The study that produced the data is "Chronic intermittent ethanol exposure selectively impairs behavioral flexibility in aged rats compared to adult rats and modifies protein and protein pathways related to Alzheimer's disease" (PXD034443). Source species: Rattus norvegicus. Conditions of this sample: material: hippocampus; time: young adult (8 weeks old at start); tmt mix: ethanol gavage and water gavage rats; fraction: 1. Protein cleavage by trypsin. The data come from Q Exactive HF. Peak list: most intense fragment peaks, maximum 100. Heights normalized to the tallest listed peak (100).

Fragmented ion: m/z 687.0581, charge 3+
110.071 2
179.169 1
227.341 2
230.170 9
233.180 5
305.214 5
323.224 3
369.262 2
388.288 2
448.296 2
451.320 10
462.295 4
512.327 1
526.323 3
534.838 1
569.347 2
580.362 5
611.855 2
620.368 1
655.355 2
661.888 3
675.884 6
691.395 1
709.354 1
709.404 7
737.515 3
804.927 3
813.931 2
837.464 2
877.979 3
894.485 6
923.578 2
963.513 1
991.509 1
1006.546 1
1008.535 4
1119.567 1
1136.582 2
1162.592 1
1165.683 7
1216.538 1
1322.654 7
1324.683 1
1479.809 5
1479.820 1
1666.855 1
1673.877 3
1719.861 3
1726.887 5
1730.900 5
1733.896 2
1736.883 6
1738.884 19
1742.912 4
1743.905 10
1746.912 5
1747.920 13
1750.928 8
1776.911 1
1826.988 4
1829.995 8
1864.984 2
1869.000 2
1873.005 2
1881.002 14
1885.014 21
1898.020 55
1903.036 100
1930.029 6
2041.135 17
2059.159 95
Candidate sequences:
* (tmtpro)-K(tmtpro)GEQNGQEEK(tmtpro) (prob. 0.90)
Modified residues: a TMTpro tag on the N-terminus, a TMTpro tag on K1 and a TMTpro tag on K10 | Molecular formula: C69[13C]21H150N18[15N]6O29 | Theoretical neutral mass: 2058.1527 Da | Error: -0.1 ppm | Share of listed intensity explained: 33% | Bonds covered: 8 of 9 | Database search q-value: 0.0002 | Source protein: Mothers against decapentaplegic homolog 3 (Smad3, P84025) | Protein positions: 20-29
Interpreted peaks:
y(1): 451.320
y(2): 580.362
y(3): 709.404
y(4): 837.464
y(5): 894.485
y(6): 1008.535
y(7): 1136.582
y(9): 1322.654
b(1): 737.515
b(1)^2+: 369.262
b(3): 923.578
b(3)^2+: 462.295
b(4)^2+: 526.323
b(5): 1165.683
b(6)^2+: 611.855
b(7)^2+: 675.884
b(8): 1479.809
b(9)^2+: 804.927
y(3)-H2O: 691.395
y(6)-NH3: 991.509
y(7)-NH3: 1119.567
p: 2059.159
cleaved tag: 305.214